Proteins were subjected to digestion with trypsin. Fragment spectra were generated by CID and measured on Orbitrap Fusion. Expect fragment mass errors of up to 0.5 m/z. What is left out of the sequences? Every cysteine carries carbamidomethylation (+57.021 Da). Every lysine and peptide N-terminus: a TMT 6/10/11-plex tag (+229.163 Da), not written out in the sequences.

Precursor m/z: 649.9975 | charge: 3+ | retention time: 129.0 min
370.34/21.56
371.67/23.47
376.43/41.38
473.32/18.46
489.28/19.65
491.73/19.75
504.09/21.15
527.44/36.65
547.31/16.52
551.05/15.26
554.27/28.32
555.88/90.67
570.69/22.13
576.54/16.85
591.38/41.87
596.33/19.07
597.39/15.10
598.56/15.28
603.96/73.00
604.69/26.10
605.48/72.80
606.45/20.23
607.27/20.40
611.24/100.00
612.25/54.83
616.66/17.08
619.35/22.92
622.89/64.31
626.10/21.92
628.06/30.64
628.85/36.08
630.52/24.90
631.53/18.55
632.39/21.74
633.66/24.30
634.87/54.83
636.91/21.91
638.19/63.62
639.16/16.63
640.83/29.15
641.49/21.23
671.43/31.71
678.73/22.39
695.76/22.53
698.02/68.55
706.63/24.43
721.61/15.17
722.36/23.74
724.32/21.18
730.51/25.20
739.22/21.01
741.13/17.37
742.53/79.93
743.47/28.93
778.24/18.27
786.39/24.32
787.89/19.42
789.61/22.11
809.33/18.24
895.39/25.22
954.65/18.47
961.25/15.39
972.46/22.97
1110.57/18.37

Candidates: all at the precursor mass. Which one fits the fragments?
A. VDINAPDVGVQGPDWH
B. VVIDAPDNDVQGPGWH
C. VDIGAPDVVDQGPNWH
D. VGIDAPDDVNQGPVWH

VDINAPDVGVQGPDWH, choice A. Count the b and y ions that match: 11 for A, 2 for B, 1 for C and 1 for D.

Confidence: 0.99
Peak identities:
  370.34 y6(2+)
  527.44 b8(2+)
  554.27 y4
  603.96 y11(2+)
  605.48 b10(2+)
  611.24 y5
  671.43 b4
  698.02 b12(2+)
  722.36 y6-17
  739.22 y6
  742.53 b5
  743.47 b5+i
  895.39 y8
  1110.57 b9